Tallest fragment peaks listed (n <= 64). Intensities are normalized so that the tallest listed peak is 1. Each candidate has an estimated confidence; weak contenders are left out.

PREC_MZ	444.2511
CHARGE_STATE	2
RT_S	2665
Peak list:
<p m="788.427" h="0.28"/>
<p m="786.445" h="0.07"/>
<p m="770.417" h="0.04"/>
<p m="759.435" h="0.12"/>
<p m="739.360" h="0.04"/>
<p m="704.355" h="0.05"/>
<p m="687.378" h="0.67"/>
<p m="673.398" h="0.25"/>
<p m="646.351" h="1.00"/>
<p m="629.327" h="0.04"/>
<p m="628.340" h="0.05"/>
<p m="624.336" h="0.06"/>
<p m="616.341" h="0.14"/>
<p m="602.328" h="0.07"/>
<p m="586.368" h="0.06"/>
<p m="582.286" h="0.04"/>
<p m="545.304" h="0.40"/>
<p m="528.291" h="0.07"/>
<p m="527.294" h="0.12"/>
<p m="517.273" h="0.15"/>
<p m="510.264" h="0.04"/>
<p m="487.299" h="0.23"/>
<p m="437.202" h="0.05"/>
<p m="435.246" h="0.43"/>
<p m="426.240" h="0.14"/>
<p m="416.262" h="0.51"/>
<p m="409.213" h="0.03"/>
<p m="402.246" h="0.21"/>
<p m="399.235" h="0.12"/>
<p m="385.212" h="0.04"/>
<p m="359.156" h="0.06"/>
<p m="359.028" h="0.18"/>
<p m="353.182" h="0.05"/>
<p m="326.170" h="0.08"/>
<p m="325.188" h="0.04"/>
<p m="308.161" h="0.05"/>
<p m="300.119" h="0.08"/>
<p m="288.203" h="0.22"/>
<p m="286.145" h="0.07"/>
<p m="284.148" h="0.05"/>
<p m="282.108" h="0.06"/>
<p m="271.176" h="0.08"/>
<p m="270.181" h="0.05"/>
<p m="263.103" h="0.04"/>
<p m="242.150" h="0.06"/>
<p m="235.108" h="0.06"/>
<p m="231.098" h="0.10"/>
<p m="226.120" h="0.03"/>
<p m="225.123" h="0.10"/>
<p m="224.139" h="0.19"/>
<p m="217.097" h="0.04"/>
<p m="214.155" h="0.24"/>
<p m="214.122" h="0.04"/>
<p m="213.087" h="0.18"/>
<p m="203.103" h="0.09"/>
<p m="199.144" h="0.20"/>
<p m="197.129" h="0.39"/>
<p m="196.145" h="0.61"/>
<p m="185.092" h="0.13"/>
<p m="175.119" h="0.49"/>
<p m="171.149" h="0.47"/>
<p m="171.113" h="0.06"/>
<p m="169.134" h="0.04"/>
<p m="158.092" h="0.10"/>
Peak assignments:
mz,ion
646.351,y(5)
416.262,y(3)
175.119,y(1)
435.246,precursor-H2O^2+
545.304,y(4)
214.155,a(2)
288.203,y(2)
224.139,b(2)-H2O
213.087,TE-H2O internal
527.294,y(4)-H2O
759.435,y(6)
399.235,y(3)-NH3
231.098,TE internal
158.092,y(1)-NH3
225.123,b(2)-NH3
203.103,TE-CO internal
271.176,y(2)-NH3
326.170,b(3)-NH3
242.150,b(2)
359.156,TEQ internal
628.340,y(5)-H2O
629.327,y(5)-NH3
325.188,b(3)-H2O
582.286,b(5)-H2O
Top candidate: QLTEQLR
ID confidence: 99%
PTMs: none
Formula: C37H66N12O13
Monoisotopic mass: 886.4872 Da
Mass error: +0.5 ppm
Matched intensity: 48%
Backbone bonds with an ion: 6 of 6
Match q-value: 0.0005
Neutral mass: 886.488 Da
Likely co-fragmented peptide: VVAVDVQR, charge 2, m/z 443.26; its peaks: b(2) 199.144, b(3) 270.181, y(3) 402.246, y(4) 517.273, y(5) 616.341, y(6) 687.378, y(7) 786.445

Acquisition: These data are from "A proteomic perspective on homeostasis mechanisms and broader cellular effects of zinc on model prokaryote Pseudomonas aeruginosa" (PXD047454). Organism(s): Pseudomonas aeruginosa PAO1. Recorded for this sample: material: cells; medium: M9 minimal medium; time: 16 h (mid-log phase). Protein cleavage by trypsin. MS used: Q Exactive.